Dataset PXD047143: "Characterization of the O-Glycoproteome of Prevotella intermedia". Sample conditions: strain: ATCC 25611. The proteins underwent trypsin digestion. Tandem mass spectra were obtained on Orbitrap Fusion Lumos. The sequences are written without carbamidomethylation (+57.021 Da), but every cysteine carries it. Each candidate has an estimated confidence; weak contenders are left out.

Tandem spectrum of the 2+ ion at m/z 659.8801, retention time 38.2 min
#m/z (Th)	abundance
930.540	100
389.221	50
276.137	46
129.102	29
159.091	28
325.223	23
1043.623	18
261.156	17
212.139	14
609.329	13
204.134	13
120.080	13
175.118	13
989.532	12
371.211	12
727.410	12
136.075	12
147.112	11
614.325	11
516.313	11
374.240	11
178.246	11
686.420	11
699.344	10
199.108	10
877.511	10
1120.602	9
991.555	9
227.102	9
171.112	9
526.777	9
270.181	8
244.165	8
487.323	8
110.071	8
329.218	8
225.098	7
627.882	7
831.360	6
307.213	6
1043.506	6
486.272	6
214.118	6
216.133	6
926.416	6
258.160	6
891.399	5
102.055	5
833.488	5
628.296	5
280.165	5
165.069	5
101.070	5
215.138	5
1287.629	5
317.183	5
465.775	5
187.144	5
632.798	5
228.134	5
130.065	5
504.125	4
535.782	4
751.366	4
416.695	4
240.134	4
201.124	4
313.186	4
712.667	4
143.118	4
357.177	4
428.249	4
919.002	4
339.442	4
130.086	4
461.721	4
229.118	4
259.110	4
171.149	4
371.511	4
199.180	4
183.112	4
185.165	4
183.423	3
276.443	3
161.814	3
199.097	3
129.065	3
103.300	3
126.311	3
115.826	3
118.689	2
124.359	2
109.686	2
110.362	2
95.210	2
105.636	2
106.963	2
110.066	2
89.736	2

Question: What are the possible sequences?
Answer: M(+15.99)KLPFGIAQIGK
Estimated confidence: 99%

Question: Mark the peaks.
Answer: immonium Q 101.070 | immonium F 120.080 | y1-H2O 129.102 | y1-NH3 130.086 | y1 147.112 | y2 204.134 | b2-CH4SO 212.139 | b2-NH3 259.110 | b2 276.137 | IAQ internal 313.186 | b3-CH4SO 325.223 | b3-H2O 371.211 | b3 389.221 | y4-NH3 428.249 | y9^2 465.775 | b4 486.272 | y5 516.313 | PFGIAQ internal 614.325 | precursor-CH4SO^2 627.882 | y7 686.420 | y8 833.488 | y9 930.540 | y10 1043.623

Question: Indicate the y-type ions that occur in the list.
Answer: y1, y2, y5, y7, y8, y9 and y10.